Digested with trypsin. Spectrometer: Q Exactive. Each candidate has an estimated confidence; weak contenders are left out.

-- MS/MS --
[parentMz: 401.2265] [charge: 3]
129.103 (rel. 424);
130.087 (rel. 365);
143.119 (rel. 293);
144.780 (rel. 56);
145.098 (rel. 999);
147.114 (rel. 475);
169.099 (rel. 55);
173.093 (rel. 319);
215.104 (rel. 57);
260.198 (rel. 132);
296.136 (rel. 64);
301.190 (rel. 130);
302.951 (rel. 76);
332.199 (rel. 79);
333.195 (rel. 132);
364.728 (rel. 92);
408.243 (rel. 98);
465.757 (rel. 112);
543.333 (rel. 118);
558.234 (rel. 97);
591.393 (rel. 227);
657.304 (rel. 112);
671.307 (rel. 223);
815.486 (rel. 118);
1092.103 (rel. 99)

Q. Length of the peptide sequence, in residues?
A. It contains 11 residues.

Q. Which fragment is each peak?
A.
y(1)-H2O 129.103
y(1)-NH3 130.087
a(2) 145.098
y(1) 147.114
b(2) 173.093
internal VD 215.104
y(2) 260.198
internal SHA 296.136
internal AFL 332.199
y(6)²⁺ 364.728
y(7)²⁺ 408.243
y(8)²⁺ 465.757
y(5) 591.393
y(7) 815.486

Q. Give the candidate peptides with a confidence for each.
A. TAVDSHAFLLK 0.99

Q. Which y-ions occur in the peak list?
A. y1, y2, y5, y6, y7 and y8.

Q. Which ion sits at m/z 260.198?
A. The signal at m/z 260.198 is annotated y(2): the last 2 residues (LK), charge 1+.

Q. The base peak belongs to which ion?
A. m/z: 145.098 | Ion: a(2) | Description: the first 2 residues (TA), charge 1+, minus CO